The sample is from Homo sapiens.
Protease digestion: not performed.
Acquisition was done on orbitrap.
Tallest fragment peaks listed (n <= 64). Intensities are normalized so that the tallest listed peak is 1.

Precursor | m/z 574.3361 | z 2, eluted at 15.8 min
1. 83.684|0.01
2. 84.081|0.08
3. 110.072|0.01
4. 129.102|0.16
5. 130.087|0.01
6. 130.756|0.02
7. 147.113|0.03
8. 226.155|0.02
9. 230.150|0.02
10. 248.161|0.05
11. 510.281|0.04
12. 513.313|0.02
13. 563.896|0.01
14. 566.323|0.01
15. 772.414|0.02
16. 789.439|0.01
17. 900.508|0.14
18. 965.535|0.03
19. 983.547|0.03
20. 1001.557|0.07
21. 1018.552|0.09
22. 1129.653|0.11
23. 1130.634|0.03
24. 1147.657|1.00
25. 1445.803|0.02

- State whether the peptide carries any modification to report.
  No modifications to list.

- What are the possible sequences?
  1) KLRDQMKTK, 99%

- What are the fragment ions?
  147.11 = y1 | 248.16 = y2 | 513.31 = b4 | 772.41 = b6 | 900.51 = b7 | 1001.56 = b8 | 129.10 = y1-H2O | 130.09 = y1-NH3 | 230.15 = y2-H2O | 983.55 = b8-H2O | 1147.66 = precursor | 84.08 = immonium K-NH3

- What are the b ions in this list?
  b4, b6, b7 and b8.

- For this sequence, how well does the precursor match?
  Against the calculated m/z of 574.3344, the error is +2.9 ppm.

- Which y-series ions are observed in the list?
  y1 and y2.